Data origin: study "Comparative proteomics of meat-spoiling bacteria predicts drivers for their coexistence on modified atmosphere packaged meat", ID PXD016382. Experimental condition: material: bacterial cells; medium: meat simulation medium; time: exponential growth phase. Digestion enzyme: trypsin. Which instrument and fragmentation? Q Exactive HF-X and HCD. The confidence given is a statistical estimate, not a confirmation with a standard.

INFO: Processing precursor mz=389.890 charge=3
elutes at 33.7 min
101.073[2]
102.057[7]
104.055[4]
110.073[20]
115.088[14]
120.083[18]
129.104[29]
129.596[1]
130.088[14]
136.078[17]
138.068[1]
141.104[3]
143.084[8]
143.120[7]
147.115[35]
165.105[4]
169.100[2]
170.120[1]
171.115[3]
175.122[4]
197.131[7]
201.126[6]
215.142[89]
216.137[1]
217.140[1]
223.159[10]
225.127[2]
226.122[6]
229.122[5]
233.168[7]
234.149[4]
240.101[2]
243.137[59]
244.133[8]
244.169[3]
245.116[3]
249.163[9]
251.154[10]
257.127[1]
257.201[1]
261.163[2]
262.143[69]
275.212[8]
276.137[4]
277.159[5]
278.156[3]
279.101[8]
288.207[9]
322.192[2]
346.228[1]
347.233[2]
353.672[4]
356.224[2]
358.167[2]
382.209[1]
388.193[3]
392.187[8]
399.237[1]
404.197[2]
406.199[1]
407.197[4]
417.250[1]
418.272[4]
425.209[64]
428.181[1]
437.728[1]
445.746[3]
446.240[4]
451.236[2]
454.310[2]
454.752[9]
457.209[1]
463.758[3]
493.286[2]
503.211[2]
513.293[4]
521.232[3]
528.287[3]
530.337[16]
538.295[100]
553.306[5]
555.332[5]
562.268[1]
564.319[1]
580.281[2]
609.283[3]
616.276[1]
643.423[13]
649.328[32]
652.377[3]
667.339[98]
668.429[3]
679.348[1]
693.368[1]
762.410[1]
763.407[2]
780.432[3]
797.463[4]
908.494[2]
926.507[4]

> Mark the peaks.
147.12 is y1 +K | 234.15 is y2 +S | 347.23 is y3 +I | 418.27 is y4 +A | 555.33 is y5 +H | 797.46 is y7 +EL | 399.24 is y7^2 | 926.51 is y8 +E | 463.76 is y8^2 | 513.29 is y9^2 +V | 143.08 is b2 +AA | 129.10 is y1-H2O | 130.09 is y1-NH3 | 216.14 is y2-H2O | 201.13 is y4-NH3^2 | 780.43 is y7-NH3 | 908.49 is y8-H2O | 454.75 is y8-H2O^2 | 115.09 is a2 | 322.19 is internal-LHA | 358.17 is internal-VEE | 451.24 is internal-ELHA | 102.06 is imm(E) | 110.07 is imm(H)

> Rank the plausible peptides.
AAVEELHAISK, high, 99%

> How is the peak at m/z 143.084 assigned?
For m/z 143.084, the assignment is b2: the first 2 residues (AA), charge 1+.

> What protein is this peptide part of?
Chaperonin GroEL (groL, A0A5F0MH59, Carnobacterium divergens), residues 125 to 135; it is shared, with other genes numbering 1.

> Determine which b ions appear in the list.
b2.